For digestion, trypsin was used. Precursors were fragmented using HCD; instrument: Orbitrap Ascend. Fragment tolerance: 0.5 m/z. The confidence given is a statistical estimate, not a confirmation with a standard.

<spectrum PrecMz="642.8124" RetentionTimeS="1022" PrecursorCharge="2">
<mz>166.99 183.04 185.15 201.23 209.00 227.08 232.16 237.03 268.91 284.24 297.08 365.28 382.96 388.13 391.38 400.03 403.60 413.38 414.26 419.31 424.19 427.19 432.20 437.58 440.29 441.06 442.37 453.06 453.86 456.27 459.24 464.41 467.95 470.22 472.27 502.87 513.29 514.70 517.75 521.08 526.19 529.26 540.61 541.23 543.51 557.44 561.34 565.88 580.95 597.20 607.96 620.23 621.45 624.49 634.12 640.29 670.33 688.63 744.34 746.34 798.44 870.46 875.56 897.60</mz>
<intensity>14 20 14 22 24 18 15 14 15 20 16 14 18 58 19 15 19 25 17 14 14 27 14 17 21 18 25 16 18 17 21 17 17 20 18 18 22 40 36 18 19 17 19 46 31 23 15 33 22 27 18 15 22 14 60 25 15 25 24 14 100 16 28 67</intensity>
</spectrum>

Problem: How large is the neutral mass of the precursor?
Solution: Taking the proton mass 1.00728 off the m/z and then multiplying by 2 gives 1283.610 Da.

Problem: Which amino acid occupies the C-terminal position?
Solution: Residue: arginine (R).

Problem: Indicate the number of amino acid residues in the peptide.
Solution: Residues: 10.

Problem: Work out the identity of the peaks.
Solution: y1 +R(+10) = 185.15, y3 +QE = 442.37, y4 +V = 541.23, y5 +E = 670.33, y6 +Q = 798.44, y7 +V = 897.60, y8²⁺ +H = 517.75, y9²⁺ +S = 561.34, b3 +YSH = 388.13, b6 +VQE = 744.34, y3-H2O = 424.19, a4 = 459.24, p-H2O²⁺ = 634.12

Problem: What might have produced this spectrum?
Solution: {"YSHVQEVQER(+10)": "99%"}

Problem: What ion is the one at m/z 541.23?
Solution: The annotation at m/z 541.23 is y4, which stands for the last 4 residues (VQER), charge 1+.

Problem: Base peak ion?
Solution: m/z 798.44: y6, the last 6 residues (QEVQER), charge 1+.

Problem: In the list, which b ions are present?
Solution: b3 and b6.